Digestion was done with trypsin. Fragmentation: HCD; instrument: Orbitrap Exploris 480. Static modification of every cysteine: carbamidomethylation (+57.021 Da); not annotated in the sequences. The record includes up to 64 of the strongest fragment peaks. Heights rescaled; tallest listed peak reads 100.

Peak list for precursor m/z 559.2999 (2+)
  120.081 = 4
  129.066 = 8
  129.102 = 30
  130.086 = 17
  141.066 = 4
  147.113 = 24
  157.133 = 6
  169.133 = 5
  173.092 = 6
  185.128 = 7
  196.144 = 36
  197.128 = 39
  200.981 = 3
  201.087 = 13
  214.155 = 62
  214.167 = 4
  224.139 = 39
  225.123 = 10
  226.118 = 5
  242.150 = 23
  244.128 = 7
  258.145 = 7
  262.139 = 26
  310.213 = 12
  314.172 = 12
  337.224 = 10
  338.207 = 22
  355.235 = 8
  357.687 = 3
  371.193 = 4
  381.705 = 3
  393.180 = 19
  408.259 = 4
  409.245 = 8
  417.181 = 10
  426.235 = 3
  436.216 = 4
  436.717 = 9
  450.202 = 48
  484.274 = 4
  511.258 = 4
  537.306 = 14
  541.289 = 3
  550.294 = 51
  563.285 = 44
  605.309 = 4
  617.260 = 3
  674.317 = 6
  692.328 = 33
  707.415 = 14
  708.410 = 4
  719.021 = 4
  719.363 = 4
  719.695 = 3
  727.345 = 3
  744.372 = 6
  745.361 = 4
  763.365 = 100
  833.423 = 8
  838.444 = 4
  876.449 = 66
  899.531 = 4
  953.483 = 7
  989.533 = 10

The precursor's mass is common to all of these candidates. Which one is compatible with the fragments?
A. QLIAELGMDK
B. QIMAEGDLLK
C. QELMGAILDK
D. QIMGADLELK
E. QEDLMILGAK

It is A, QLIAELGMDK. A count of matched b and y ions gives 11 for A, 4 for B, 4 for C, 4 for D and 3 for E.

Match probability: 99%
Annotated peaks: {"129.102": "y1-H2O", "130.086": "y1-NH3", "147.113": "y1", "157.133": "int IA-CO", "173.092": "int AE-CO", "185.128": "int IA", "201.087": "int AE", "214.155": "a2", "224.139": "b2-H2O", "225.123": "b2-NH3", "242.150": "b2", "244.128": "y2-H2O", "262.139": "y2", "314.172": "int IAE", "337.224": "b3-H2O", "338.207": "b3-NH3", "355.235": "b3", "371.193": "int AELG", "393.180": "y3", "408.259": "b4-H2O", "409.245": "b4-NH3", "417.181": "int LGMD", "450.202": "y4", "537.306": "b5-H2O", "550.294": "precursor-H2O++", "563.285": "y5", "674.317": "y6-H2O", "692.328": "y6", "707.415": "b7-H2O", "745.361": "y7-H2O", "763.365": "y7", "838.444": "b8-H2O", "876.449": "y8", "953.483": "b9-H2O", "989.533": "y9"}